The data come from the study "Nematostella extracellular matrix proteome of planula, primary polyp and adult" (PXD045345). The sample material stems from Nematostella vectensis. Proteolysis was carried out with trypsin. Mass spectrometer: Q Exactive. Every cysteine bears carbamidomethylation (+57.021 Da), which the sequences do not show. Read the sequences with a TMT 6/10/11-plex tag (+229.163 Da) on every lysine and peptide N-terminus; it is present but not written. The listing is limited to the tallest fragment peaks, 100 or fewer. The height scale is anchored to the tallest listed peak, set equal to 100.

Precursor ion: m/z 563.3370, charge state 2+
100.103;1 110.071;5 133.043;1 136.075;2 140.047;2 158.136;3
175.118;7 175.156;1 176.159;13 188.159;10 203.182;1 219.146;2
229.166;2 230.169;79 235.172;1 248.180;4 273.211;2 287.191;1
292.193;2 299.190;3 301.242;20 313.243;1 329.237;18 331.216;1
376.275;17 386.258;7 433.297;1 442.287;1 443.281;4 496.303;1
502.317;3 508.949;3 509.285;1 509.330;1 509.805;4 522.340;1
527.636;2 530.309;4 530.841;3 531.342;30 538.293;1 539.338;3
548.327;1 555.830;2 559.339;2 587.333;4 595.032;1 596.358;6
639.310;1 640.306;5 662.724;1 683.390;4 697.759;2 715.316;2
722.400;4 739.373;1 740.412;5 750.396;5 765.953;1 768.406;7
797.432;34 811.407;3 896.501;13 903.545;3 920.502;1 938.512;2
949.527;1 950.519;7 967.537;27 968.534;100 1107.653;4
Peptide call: VGGSGYK (almost certain)
Modified residues: only the fixed ones | Calculated monoisotopic mass: 1124.6596 Da | Mass error: -0.1 ppm | Share of listed intensity explained: 42% | Cleavages seen: 6 of 6 | Protein: 3'(2'),5'-bisphosphate nucleotidase 1 (NEMVEDRAFT_v1g210710, A7SDS6) | Position in protein: 224-230 | Taxon: Nematostella vectensis | Stretches of unproven order: none
Ion assignments: imm Y at 136.075; whole tag at 230.169; a1 at 301.242; b1 at 329.237; y1 at 376.275; b2 at 386.258; b3 at 443.281; a4 at 502.317; b4 at 530.309; y2 at 539.338; a5 at 559.339; b5 at 587.333; y3 at 596.358; y4 at 683.390; y5-H2O at 722.400; y5 at 740.412; b6 at 750.396; y6 at 797.432